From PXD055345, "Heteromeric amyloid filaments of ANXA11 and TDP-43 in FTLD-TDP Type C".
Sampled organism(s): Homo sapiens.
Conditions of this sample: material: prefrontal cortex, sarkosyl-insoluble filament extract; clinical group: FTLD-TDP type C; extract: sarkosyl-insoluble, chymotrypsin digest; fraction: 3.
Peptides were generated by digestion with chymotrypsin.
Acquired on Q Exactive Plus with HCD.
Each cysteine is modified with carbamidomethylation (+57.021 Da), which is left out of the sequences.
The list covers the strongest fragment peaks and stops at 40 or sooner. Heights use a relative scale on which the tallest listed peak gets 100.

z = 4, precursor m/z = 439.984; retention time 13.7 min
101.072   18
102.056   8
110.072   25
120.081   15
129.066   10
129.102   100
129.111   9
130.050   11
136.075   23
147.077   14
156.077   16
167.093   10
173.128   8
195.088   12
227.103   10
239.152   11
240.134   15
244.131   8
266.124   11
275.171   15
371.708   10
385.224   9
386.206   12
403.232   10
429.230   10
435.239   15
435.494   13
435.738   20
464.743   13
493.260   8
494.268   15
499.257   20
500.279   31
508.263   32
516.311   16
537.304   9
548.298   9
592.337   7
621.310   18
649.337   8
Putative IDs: {"GHALQRHGASPELQKQ": "confident"}
Mods: none
Elemental formula: C74H121N27O23
Monoisotopic mass: 1755.9129 Da
Explained intensity: 43%
Cleavages seen: 9 of 15
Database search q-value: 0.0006
Taxon: Homo sapiens
Measured neutral mass: 1755.907 Da
Specificity: one end was not made by the enzyme
Interpreted peaks:
mz,ion
508.26,b10++
110.07,H immonium
499.26,b10-H2O++
101.07,Q immonium
621.31,b12++
516.31,y4
275.17,y2
147.08,y1
464.74,b9++
195.09,b2
386.21,y3-NH3
130.05,y1-NH3
266.12,b3
403.23,y3
429.23,b8++
167.09,a2
129.07,y1-H2O
371.71,y6++
102.06,E immonium